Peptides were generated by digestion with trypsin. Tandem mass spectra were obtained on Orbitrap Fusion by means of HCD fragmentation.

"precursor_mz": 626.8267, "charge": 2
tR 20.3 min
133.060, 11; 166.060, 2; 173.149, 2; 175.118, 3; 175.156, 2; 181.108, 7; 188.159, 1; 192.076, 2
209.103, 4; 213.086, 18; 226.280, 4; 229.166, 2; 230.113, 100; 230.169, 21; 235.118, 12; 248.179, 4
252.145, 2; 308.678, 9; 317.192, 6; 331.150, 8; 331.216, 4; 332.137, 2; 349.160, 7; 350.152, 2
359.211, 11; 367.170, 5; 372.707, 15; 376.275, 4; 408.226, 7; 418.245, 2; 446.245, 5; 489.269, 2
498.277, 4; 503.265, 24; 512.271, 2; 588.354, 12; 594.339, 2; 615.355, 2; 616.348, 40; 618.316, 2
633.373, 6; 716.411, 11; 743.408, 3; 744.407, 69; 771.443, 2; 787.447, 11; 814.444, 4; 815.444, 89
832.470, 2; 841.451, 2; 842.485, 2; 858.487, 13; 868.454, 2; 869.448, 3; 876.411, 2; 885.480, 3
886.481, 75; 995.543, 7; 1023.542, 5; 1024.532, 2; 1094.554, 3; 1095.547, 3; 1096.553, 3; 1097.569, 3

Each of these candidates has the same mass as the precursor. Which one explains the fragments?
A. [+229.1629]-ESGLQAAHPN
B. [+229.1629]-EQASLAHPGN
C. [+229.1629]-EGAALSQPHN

Answer: A
Count the b and y ions that match: 12 for A, 2 for B and 4 for C.

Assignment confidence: confident, 99%
Fragment ions: 133.060 is y1 | 230.113 is y2 | 367.170 is y3 | 359.211 is b1 | 446.245 is b2 | 503.265 is b3 | 616.348 is b4 | 744.407 is b5 | 815.444 is b6 | 886.481 is b7 | 1023.542 is b8 | 512.271 is b8 2+ | 213.086 is y2-NH3 | 349.160 is y3-H2O | 869.448 is b7-NH3 | 331.216 is a1 | 418.245 is a2 | 588.354 is a4 | 716.411 is a5 | 787.447 is a6 | 858.487 is a7 | 995.543 is a8 | 618.316 is precursor-NH3 2+ | 181.108 is AH-CO internal | 209.103 is AH internal | 235.118 is HP internal | 230.169 is whole tag